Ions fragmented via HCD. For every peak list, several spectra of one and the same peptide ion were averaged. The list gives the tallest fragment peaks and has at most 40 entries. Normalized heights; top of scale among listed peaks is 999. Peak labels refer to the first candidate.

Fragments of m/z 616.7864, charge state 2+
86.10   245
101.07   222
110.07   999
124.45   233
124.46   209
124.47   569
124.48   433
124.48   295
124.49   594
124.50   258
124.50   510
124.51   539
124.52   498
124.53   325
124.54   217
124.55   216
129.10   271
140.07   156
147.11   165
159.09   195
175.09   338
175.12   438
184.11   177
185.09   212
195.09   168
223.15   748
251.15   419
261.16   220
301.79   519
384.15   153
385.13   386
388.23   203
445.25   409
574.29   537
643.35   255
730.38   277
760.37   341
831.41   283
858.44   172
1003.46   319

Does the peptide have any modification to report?
Modifications to report: none.

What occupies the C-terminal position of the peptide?
Arginine, written R.

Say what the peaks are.
y1 175.12
y4 445.25
y5 574.29
y6 760.37
y7 831.41
y9 1003.46
b4-H2O 384.15
b4-NH3 385.13
a1 101.07
immonium W 159.09

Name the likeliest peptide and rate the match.
QTGDAWEAQAR
How sure: 99%

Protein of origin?
UPF0102 protein YraN (yraN, P45465), residues 18 to 28.

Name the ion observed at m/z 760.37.
The identity of the m/z 760.37 peak is y6: the last 6 residues (WEAQAR), charge 1+.